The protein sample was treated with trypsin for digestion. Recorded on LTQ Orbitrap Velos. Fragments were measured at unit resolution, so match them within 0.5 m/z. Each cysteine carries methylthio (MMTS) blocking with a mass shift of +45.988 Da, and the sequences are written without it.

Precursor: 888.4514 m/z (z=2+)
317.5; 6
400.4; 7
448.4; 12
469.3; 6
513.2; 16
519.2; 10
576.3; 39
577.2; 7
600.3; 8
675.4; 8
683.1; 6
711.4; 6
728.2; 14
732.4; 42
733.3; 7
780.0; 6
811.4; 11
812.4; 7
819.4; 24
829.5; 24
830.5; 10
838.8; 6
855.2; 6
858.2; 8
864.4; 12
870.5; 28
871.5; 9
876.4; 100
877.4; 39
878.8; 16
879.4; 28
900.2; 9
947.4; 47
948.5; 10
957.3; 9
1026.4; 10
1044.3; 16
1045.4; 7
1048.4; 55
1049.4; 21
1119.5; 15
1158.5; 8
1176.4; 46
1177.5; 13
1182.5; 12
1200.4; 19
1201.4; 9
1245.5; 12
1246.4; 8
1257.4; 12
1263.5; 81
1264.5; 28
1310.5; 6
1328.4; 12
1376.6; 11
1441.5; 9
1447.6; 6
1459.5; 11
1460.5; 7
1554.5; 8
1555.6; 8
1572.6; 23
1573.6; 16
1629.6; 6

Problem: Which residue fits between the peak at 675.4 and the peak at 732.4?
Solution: A residue mass of 57.0, that of glycine (G), matches the observed gap of 57.0.

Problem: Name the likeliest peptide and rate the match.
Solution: AQEAISGATAGSGVGAMLGK (99%)

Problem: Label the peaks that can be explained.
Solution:
y4: 448.4
b5: 513.2
y5: 519.2
y6: 576.3
y6 iso1: 577.2
b6: 600.3
y7: 675.4
b8-17: 711.4
b8: 728.2
y8: 732.4
y8 iso1: 733.3
y18-18^2: 780.0
b9-18: 811.4
y9: 819.4
b9: 829.5
b9 iso1: 830.5
y10-18: 858.2
y10: 876.4
y10 iso1: 877.4
p-18^2: 879.4
b10: 900.2
y11: 947.4
y11 iso1: 948.5
b11: 957.3
b12-18: 1026.4
b12: 1044.3
b12 iso1: 1045.4
y12: 1048.4
y12 iso1: 1049.4
y13: 1119.5
y14-18: 1158.5
y14: 1176.4
y14 iso1: 1177.5
b14-18: 1182.5
b14: 1200.4
b14 iso1: 1201.4
y15-18: 1245.5
y15-18 iso1: 1246.4
b15: 1257.4
y15: 1263.5
y15 iso1: 1264.5
b16-18: 1310.5
b16: 1328.4
y16: 1376.6
b17-18: 1441.5
y17: 1447.6
b17: 1459.5
b17 iso1: 1460.5
b18-18: 1554.5
b18: 1572.6
b18 iso1: 1573.6
b19: 1629.6

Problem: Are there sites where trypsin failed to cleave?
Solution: None.

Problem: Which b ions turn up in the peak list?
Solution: b5, b6, b8, b9, b10, b11, b12, b14, b15, b16, b17, b18 and b19.

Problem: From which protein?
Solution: Uncharacterized protein (BEMITA_LOCUS12955, A0A9P0CAD7), residues 180 to 199.

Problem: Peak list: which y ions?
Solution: y4, y5, y6, y7, y8, y9, y10, y11, y12, y13, y14, y15, y16 and y17.